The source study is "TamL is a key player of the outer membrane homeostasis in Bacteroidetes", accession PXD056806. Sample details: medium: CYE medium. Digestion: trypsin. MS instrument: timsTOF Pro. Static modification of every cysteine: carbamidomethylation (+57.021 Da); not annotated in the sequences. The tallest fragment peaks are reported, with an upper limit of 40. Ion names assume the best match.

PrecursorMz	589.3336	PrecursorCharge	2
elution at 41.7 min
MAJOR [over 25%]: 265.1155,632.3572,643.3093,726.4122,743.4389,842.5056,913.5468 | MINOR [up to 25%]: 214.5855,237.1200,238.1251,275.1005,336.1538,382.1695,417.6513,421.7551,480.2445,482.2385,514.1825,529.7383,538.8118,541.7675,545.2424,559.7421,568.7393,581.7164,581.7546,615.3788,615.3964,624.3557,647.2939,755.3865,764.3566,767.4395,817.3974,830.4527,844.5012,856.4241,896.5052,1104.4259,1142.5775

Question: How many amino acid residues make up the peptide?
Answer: 11 residues long.

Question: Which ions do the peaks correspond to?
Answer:
| m/z | ion |
|---|---|
| 615.3788 | y_6 |
| 743.4389 | y_7 +Q |
| 842.5056 | y_8 +V |
| 421.7551 | y_8^2+ |
| 913.5468 | y_9 +A |
| 538.8118 | y_10^2+ +Y |
| 265.1155 | b_2 +TY |
| 336.1538 | b_3 +A |
| 726.4122 | y_7-17 |
| 896.5052 | y_9-17 |
| 237.1200 | a_2 |

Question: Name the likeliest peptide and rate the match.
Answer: TYAVQVNGVVK [99%]